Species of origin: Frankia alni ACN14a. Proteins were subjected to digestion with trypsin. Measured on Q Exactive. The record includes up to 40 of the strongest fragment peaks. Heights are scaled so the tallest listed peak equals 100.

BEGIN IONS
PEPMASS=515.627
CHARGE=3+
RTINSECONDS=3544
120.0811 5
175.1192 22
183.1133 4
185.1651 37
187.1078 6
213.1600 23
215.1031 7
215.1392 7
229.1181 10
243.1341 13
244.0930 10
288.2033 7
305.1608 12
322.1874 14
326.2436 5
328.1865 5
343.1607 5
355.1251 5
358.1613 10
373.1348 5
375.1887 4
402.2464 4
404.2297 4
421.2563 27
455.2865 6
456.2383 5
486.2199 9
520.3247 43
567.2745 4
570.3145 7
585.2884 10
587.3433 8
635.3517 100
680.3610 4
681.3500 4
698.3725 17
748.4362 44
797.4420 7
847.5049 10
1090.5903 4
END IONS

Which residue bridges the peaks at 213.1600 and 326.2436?
A residue mass of 113.0841, that of leucine or isoleucine (L/I), matches the observed gap of 113.0836.

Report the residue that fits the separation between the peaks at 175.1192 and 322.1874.
The gap equals 147.0682 and corresponds to phenylalanine (F), which has a residue mass of 147.0684.

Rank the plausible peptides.
LVLEDQVIDVVFR
P(correct): 99%

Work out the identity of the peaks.
mz,ion
120.0811,immonium F
175.1192,y1
185.1651,a2
187.1078,internal DV-CO
213.1600,b2
215.1031,internal DV
215.1392,internal LE-CO
229.1181,internal ID
243.1341,internal LE
244.0930,internal DQ
305.1608,y2-NH3
322.1874,y2
326.2436,b3
328.1865,internal VID
343.1607,internal DQV
355.1251,internal EDQ-H2O
358.1613,internal LED
373.1348,internal EDQ
404.2297,y3-NH3
421.2563,y3
455.2865,b4
486.2199,internal LEDQ
520.3247,y4
570.3145,b5
635.3517,y5
680.3610,b6-H2O
681.3500,b6-NH3
698.3725,b6
748.4362,y6
797.4420,b7
847.5049,y7
1090.5903,y9